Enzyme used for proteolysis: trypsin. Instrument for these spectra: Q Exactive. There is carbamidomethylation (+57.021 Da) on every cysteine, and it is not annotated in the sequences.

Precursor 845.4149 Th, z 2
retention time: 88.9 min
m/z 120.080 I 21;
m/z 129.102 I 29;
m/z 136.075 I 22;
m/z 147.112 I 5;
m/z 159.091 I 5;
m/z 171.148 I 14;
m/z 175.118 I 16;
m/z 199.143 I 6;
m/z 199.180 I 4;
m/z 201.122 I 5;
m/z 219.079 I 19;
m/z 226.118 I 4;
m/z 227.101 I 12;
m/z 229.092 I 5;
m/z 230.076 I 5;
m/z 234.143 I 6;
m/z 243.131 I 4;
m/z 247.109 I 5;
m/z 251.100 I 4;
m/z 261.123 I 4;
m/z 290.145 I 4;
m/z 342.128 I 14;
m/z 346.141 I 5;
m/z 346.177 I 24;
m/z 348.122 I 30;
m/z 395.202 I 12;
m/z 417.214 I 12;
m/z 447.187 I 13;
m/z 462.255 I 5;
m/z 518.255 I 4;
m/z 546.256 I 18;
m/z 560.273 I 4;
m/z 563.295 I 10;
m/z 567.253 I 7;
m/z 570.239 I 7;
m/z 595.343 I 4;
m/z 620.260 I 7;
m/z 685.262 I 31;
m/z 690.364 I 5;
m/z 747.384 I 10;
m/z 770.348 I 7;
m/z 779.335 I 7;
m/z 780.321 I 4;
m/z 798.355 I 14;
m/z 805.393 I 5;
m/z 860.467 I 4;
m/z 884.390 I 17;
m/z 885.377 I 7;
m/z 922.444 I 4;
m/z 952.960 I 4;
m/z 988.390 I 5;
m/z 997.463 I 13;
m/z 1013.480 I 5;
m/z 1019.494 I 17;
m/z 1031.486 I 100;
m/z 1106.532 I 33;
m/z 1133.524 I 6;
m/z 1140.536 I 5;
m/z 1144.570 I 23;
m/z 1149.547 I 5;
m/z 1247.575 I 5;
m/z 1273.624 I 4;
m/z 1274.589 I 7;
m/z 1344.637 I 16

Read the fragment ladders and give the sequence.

Precursor record: m/z 845.4149 | charge 2+ | neutral mass 1688.815 Da.

From the C-terminus, the y series, with water plus one proton (19.018) as its origin:
y1 147.112: +128.094 = K
y2 234.143: +87.031 = S
y4 462.255: +228.112 = a gap (could be D + L/I, or E + V, or M + P, in either order)
y6 690.364: +228.109 = a gap (could be D + L/I, or E + V, or M + P, in either order)
y7 805.393: +115.029 = D
y9 1031.486: +226.093 = a gap (could be E + P, in either order)
y10 1144.570: +113.084 = L/I
y11 1273.624: +129.054 = E
Gap from the last y ion to MH+: 416.20 = a gap of unknown composition

b series, read from the N-terminus, beginning at a proton (1.007):
b2 199.143: +198.136 = perhaps V + V
b3 346.177: +147.034 = M(+15.99)
b4 417.214: +71.037 = A
b5 546.256: +129.042 = E

Combined: <gap 198.136>M(+15.99)AEL<gap 226.093>D<gap 228.109><gap 228.112>SK. These steps give only the mass of each gap. Read L as L or I.

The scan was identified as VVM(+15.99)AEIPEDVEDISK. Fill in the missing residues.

VV accounts for the 198.136 gap (calc. 198.137).
PE accounts for the 226.093 gap (calc. 226.095).
VE accounts for the 228.109 gap (calc. 228.111).
DI accounts for the 228.112 gap (calc. 228.111).
Peptide mass: 1688.818 Da (calculated).

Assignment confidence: 99%
Fragment assignments:
1031.486 → y9
685.262 → PEDVED internal
348.122 → M(+15.99)AE internal
129.102 → y1-18
346.177 → b3
1144.570 → y10
546.256 → b5
1344.637 → y12
342.128 → PED internal
171.148 → a2
447.187 → VM(+15.99)AE internal
417.214 → b4
570.239 → PEDVE internal
234.143 → y2
199.143 → b2
805.393 → y7
462.255 → y4
690.364 → y6
1013.480 → y9-18
147.112 → y1
1273.624 → y11
595.343 → b6-64